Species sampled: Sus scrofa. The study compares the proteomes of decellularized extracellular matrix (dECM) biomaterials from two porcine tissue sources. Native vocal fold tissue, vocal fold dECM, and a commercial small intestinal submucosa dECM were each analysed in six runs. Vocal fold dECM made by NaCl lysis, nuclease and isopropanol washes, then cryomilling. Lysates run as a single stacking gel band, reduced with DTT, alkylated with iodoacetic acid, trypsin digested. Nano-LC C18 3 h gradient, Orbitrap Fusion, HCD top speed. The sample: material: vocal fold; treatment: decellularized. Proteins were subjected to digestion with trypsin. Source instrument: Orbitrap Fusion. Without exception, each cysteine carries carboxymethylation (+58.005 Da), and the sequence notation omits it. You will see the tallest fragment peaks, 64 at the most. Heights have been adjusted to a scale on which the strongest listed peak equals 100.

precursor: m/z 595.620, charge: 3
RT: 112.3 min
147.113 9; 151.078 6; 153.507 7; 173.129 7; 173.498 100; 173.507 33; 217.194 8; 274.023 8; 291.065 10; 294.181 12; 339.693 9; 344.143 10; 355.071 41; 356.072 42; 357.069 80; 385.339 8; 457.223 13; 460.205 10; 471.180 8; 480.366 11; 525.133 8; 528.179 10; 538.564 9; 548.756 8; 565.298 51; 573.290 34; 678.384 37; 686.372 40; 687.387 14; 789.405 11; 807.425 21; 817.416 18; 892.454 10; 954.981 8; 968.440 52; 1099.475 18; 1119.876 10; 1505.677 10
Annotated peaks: {"147.113": "y1", "294.181": "y2", "565.298": "y5", "678.384": "y6", "339.693": "y6 2+", "807.425": "y7", "968.440": "y8", "1099.475": "y9", "460.205": "b4", "573.290": "b5", "686.372": "b6", "817.416": "b7", "789.405": "y7-H2O", "291.065": "internal-CE", "344.143": "internal-DDI"}
Best hit: TKDDIIMCEIGDVFK
Reliability: confident, 99%
Calculated mass: 1783.8372 Da
Explained intensity: 43%
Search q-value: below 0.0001
Observed mass: 1783.838 Da
Stretches of unproven order: T1-D4, G11-V13